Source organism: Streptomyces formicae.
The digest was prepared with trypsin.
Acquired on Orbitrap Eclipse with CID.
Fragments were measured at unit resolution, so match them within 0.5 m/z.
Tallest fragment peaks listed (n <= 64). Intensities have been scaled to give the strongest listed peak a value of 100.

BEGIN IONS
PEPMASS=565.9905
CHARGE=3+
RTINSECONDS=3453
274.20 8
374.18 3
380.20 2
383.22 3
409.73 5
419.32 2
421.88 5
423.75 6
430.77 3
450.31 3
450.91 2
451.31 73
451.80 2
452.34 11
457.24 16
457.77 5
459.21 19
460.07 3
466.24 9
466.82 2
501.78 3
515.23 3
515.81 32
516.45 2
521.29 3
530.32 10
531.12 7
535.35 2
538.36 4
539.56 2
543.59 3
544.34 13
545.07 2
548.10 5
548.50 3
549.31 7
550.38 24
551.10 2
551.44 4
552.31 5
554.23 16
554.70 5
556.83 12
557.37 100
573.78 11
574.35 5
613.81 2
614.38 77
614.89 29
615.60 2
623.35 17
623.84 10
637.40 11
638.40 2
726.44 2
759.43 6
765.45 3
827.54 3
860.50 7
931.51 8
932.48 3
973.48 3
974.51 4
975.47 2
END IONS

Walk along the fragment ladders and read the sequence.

The precursor sits at m/z 565.9905 with charge 3+, so the neutral mass is 1694.950 Da.

y ions in order from the C-terminus, measured from water plus a proton (19.018):
y1 451.31: +432.29 = K(+304.21)
y2 550.38: +99.07 = V
y3 637.40: +87.02 = S
y4 765.45: +128.05 = Q
What remains between the final y ion and the whole peptide (MH+)? 930.51 = a gap, not read here

The b ions, taken from the N-terminus, build up from a proton (1.007):
b(n) 759.43: +758.42 = a gap, not read here
b(n) 860.50: +101.07 = T
b(n) 931.51: +71.01 = A

So far the sequence reads (758.42 Da)TAQSVK[TMTpro], with masses in place of the unread parts.

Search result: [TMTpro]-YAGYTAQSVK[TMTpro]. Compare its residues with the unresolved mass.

758.42 = [TMTpro]-YAGY (calculated 758.392)
The whole peptide comes to 1694.949 Da, against 1694.950 measured.

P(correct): 99%
Explained peaks:
- 614.38: b9-H2O^2
- 451.31: y1
- 614.89: y9^2
- 550.38: y2
- 623.35: b9^2
- 457.24: b6-H2O^2
- 573.78: b8^2
- 637.40: y3
- 530.32: b7^2
- 466.24: b6^2
- 931.51: b6
- 860.50: b5
- 759.43: b4
- 430.77: b5^2
- 932.48: b6 isotope
- 765.45: y4
- 638.40: y3 isotope